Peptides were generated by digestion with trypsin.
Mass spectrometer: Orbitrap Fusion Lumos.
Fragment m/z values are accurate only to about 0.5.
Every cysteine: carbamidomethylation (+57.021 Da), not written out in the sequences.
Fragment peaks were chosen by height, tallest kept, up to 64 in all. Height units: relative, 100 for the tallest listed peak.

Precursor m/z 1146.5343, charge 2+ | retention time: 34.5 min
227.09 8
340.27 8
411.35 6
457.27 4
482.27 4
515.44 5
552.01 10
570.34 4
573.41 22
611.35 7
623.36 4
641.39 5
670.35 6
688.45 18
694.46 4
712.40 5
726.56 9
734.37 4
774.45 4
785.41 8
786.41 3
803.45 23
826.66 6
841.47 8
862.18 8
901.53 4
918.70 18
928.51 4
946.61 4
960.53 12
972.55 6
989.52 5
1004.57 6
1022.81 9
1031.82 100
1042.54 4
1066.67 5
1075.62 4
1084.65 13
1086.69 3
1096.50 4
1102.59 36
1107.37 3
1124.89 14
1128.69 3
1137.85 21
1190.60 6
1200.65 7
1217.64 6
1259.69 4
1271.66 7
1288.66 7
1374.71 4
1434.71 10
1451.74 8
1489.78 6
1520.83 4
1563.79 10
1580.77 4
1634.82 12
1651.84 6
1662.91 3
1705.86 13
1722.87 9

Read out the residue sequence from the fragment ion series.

The 2+ precursor ion, m/z 1146.5343, has neutral mass 2291.054 Da.

From the C-terminus, the y series, with water plus one proton (19.018) as its origin:
y ion 573.41: +554.39 = a gap of unknown composition
y ion 688.45: +115.04 = D
y ion 803.45: +115.00 = D
y ion 989.52: +186.07 = possibly W, or A + D, or E + G, or S + V (order not shown)
y ion 1102.59: +113.07 = L/I
y ion 1217.64: +115.05 = D
y ion 1288.66: +71.02 = A
y ion 1451.74: +163.08 = Y
y ion 1580.77: +129.03 = E
y ion 1651.84: +71.07 = A
y ion 1722.87: +71.03 = A
Going from the last y ion to the whole peptide (MH+): 569.19 = a gap of unknown composition

Stepping through the b ions from the N-terminus, beginning from a proton (1.007):
b ion 457.27: +456.26 = a gap of unknown composition
b ion 570.34: +113.07 = L/I
b ion 641.39: +71.05 = A
b ion 712.40: +71.01 = A
b ion 841.47: +129.07 = E
b ion 1004.57: +163.10 = Y
b ion 1075.62: +71.05 = A
b ion 1190.60: +114.98 = D
b ion 1374.71: +184.11 = possibly A + L/I, or P + S (order not shown)
b ion 1489.78: +115.07 = D

b 1374.71 plus y 989.52 differs from the neutral mass plus two protons by 71.16 = A

That gives (456.26 Da)LAAEYADLADDD(554.39 Da); these steps do not settle the rest. I and L are not distinguished.

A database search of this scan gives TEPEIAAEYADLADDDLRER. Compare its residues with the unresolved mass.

456.26 = TEPE (calculated 456.186)
554.39 = LRER (calculated 554.329)
Calculated mass 2291.055 Da; observed 2291.054 Da.

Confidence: high
What each peak is: {"573.41": "y4", "688.45": "y5 +D", "803.45": "y6 +D", "989.52": "y8 +AD", "1102.59": "y9 +L", "1217.64": "y10 +D", "1288.66": "y11 +A", "1451.74": "y12 +Y", "726.56": "y12 2+", "1580.77": "y13 +E", "1651.84": "y14 +A", "826.66": "y14 2+", "1722.87": "y15 +A", "862.18": "y15 2+", "918.70": "y16 2+ +I", "1031.82": "y18 2+ +PE", "457.27": "b4", "570.34": "b5 +I", "641.39": "b6 +A", "712.40": "b7 +A", "841.47": "b8 +E", "1004.57": "b9 +Y", "1075.62": "b10 +A", "1190.60": "b11 +D", "1374.71": "b13 +LA", "1489.78": "b14 +D", "670.35": "y5-H2O", "785.41": "y6-H2O", "901.53": "y7-NH3", "972.55": "y8-NH3", "1084.65": "y9-H2O", "1200.65": "y10-NH3", "1271.66": "y11-NH3", "1434.71": "y12-NH3", "1563.79": "y13-NH3", "1634.82": "y14-NH3", "1705.86": "y15-NH3", "1022.81": "y18-H2O 2+", "623.36": "b6-H2O", "694.46": "b7-H2O", "1137.85": "precursor-H2O 2+"}